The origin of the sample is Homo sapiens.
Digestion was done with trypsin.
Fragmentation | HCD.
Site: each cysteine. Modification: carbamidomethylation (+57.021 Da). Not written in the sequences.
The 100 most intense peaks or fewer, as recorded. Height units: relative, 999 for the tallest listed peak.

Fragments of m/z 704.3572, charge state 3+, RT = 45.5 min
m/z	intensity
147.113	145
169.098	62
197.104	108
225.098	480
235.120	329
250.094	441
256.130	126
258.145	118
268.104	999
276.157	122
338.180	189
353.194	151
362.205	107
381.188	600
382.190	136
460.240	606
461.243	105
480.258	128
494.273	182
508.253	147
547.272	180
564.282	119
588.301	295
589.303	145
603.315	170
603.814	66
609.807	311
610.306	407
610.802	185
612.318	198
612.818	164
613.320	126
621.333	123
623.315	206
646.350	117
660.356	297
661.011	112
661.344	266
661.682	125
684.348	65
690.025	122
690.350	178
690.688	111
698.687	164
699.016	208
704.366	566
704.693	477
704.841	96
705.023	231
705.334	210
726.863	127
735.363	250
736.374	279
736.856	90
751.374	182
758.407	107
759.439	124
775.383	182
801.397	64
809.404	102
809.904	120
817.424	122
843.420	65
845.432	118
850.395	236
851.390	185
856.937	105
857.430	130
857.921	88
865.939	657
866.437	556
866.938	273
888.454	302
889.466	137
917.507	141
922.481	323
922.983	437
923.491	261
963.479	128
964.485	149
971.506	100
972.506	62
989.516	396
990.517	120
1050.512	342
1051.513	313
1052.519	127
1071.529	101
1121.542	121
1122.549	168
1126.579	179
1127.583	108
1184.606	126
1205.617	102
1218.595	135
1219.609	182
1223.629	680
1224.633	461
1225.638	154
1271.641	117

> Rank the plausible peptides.
[+43.0058]-SHILEQHPHTLDLSPSEK, probability 0.99

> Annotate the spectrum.
268.104 b_2
1223.629 y_11
865.939 y_15^2
460.240 y_4
381.188 b_3
866.437 y_15^2 iso1
1224.633 y_11 iso1
250.094 b_2-H2O
922.983 y_16^2 iso1
989.516 y_9
235.120 internal-HP
922.481 y_16^2
660.356 y_6
866.938 y_15^2 iso2
923.491 y_16^2 iso2
699.016 prec-NH3^3 iso1
623.315 b_5
612.318 y_11^2
751.374 b_6
775.383 y_7
494.273 b_4
547.272 y_5
1126.579 y_10
603.315 y_11-H2O^2
1122.549 b_9
612.818 y_11^2 iso1
698.687 prec-NH3^3
1225.638 y_11 iso2
353.194 a_3
508.253 internal-LEQH
147.113 y_1
382.190 b_3 iso1
857.430 y_15-NH3^2
613.320 y_11^2 iso2
276.157 y_2
809.904 y_14^2 iso1
990.517 y_9 iso1
564.282 internal-PHTLD
258.145 y_2-H2O
661.011 y_17^3
1127.583 y_10 iso1
461.243 y_4 iso1
856.937 y_15-H2O^2
809.404 y_14^2
1205.617 y_11-H2O
971.506 y_9-H2O
603.814 y_11-H2O^2 iso1
972.506 y_9-H2O iso1